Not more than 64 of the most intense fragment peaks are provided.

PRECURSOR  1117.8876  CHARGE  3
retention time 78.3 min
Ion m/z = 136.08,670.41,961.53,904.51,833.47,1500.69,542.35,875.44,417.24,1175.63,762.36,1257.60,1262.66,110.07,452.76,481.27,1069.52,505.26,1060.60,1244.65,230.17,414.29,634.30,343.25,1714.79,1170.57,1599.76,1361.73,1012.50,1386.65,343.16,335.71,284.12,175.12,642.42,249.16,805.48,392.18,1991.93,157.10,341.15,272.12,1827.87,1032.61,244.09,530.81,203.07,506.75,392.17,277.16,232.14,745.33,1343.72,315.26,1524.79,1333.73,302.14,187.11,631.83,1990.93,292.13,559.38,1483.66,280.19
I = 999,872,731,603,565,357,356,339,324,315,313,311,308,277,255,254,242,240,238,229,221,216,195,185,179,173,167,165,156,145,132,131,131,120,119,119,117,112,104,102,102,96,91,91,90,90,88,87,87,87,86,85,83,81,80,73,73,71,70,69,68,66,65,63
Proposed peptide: [TMT6plex]-LAQQYAGVDSVYLDVNESTGHLQELC[Carbamidomethyl]GR
Reliability: 0.99
Monoisotopic mass: 3350.6404 Da; Matched intensity: 90%; Measured neutral mass: 3350.641 Da; Order not fixed by the main ion series: none
What each peak is: y1 at 175.12; y2 at 232.14; y3 at 392.17; y4 at 505.26; y5 at 634.30; y6 at 762.36; y7 at 875.44; y8 at 1012.50; y8++ at 506.75; y9 at 1069.52; y10 at 1170.57; y11 at 1257.60; y12 at 1386.65; y13 at 1500.69; y14 at 1599.76; y15 at 1714.79; y16 at 1827.87; y17 at 1990.93; b1 at 343.25; b2 at 414.29; b3 at 542.35; b4 at 670.41; b5 at 833.47; b6 at 904.51; b7 at 961.53; b8 at 1060.60; b9 at 1175.63; b10 at 1262.66; b11 at 1361.73; b12 at 1524.79; y6-NH3 at 745.33; y13-NH3 at 1483.66; b10-H2O at 1244.65; b11-H2O at 1343.72; a1 at 315.26; a4 at 642.42; a5 at 805.48; a8 at 1032.61; a11 at 1333.73; int. GV at 157.10; int. SV at 187.11; int. DS at 203.07; int. NE at 244.09; int. YL-CO at 249.16; int. GVD at 272.12; int. YL at 277.16; int. VDS-H2O at 284.12; int. QY at 292.13; int. VDS at 302.14; int. VNE at 343.16; int. YLD at 392.18; immonium H at 110.07; immonium Y at 136.08; tag ion at 230.17; y17 isotope at 1991.93

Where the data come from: The sample analysed here came from Drosophila melanogaster. Protease: trypsin. Fragmentation mode: HCD.